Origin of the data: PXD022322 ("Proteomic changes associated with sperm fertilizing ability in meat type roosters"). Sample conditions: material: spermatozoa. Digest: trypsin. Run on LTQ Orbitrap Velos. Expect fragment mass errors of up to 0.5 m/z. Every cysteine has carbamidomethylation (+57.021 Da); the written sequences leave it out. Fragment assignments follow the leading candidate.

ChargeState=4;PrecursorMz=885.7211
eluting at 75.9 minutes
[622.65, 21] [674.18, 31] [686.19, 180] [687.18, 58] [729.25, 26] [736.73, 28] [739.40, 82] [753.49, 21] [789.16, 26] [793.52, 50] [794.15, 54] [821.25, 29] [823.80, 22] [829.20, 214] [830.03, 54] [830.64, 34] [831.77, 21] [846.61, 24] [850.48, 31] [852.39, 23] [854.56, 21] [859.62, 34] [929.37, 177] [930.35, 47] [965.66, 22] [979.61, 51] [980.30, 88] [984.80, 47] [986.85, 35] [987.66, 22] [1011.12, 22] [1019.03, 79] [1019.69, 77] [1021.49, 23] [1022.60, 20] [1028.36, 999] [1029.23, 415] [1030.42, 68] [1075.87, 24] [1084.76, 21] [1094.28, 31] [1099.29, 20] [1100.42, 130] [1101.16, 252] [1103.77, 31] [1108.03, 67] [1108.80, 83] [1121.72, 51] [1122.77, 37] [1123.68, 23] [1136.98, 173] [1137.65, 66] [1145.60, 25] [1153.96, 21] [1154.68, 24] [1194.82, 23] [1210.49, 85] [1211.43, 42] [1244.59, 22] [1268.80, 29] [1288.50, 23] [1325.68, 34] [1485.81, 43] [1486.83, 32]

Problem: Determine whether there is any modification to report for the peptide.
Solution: None to report.

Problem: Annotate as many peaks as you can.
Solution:
  739.40 y20³⁺
  829.20 y15²⁺
  929.37 y17²⁺
  965.66 b9
  979.61 y18²⁺
  1028.36 y19²⁺
  1084.76 b21²⁺
  1100.42 y31³⁺
  1108.03 y20²⁺
  1121.72 b11
  1122.77 b11 iso1
  1136.98 y21²⁺ or y32-H2O³⁺
  1210.49 y22²⁺
  1268.80 b12
  1325.68 b13
  1485.81 b14
  1486.83 b14 iso1

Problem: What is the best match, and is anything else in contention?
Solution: LKPPFPADVGVFGCPTTVANVETVAVAPTICRR
Estimated confidence: firm, 99%

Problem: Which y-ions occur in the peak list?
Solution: y15, y17, y18, y19, y20, y22 and y31.

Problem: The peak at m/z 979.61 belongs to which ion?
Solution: The identity of the m/z 979.61 peak is y18²⁺: the last 18 residues (TTVANVETVAVAPTICRR), charge 2+.

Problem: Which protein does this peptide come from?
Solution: NADH:ubiquinone oxidoreductase core subunit V1 (NDUFV1, A0A8V0ZN13), residues 221 to 253.